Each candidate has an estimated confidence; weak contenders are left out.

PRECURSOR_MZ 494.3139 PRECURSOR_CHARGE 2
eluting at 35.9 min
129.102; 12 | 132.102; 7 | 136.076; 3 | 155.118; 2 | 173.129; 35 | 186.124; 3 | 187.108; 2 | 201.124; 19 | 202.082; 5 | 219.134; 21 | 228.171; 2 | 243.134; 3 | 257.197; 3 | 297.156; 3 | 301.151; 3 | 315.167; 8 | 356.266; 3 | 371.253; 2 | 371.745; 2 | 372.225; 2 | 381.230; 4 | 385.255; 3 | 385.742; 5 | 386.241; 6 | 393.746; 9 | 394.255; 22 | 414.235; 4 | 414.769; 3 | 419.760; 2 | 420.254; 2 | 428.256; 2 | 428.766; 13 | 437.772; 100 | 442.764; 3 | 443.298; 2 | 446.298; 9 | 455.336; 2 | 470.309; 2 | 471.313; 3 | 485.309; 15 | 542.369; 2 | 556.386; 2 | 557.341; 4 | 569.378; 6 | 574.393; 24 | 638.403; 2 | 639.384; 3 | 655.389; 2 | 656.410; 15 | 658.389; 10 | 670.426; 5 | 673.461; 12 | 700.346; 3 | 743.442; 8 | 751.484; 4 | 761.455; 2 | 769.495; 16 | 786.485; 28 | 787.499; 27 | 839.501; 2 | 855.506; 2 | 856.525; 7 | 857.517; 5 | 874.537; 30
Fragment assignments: 132.102: y1; 219.134: y2; 446.298: y4; 574.393: y5; 673.461: y6; 787.499: y7; 394.255: y7++; 874.537: y8; 437.772: y8++; 201.124: b2; 315.167: b3; 414.235: b4; 670.426: b6; 769.495: b7; 856.525: b8; 428.766: b8++; 556.386: y5-H2O; 385.742: y7-NH3++; 857.517: y8-NH3; 297.156: b3-H2O; 751.484: b7-H2O; 839.501: b8-NH3; 419.760: b8-H2O++; 420.254: b8-NH3++; 173.129: a2; 386.241: a4; 485.309: p-H2O++; 187.108: internal VS; 202.082: internal SN; 228.171: internal VK; 257.197: internal KK; 301.151: internal SNV; 356.266: internal VKK; 443.298: internal KKVS; 455.336: internal VKKV; 470.309: internal NVKK
Matches:
- ISNVKKVSL (0.99)
Explained intensity: 75%
Cleavages seen: 8 of 8
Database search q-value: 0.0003
Source protein: Cytosolic 10-formyltetrahydrofolate dehydrogenase (ALDH1L1, O75891)
Protein positions: 664-672
Residues the ladder does not order: none

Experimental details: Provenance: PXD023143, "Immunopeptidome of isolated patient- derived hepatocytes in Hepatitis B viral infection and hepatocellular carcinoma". In terms of species, the sample is from Homo sapiens. Recorded for this sample: extract: HLA-I bound peptides (immunoprecipitation). Which protease was used? None; the peptides were measured undigested. Acquisition: HCD on Orbitrap Fusion Lumos.